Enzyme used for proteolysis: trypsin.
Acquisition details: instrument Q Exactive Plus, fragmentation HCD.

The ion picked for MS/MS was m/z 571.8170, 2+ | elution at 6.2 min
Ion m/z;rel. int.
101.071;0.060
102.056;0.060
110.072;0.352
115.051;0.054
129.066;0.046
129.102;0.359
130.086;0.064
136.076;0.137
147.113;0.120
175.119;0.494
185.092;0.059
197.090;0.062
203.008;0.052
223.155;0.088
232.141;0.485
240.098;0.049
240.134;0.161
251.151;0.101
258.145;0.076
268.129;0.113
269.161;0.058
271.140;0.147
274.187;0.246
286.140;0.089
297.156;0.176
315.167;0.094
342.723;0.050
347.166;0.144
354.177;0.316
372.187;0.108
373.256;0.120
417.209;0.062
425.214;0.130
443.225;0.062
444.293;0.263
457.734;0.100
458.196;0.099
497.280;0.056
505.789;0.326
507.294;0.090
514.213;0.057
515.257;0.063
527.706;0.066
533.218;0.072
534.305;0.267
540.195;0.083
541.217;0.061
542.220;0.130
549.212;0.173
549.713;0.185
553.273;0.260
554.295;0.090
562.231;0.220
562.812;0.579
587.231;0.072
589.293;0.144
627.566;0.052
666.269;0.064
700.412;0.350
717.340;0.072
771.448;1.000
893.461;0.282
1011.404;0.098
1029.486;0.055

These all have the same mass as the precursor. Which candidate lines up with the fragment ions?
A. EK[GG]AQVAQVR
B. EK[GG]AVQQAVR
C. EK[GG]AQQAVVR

C

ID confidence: almost certain, 99%
Fragment matches: imm Q 101.07, a1 102.06, y1 175.12, y2 274.19, b4(2+) 286.14, b2-H2O 354.18, b2 372.19, y3 373.26, b3-H2O 425.21, b3 443.23, y4 444.29, y8(2+) 507.29, b4-H2O 553.27, prec-H2O(2+) 562.81, y6 700.41, y7 771.45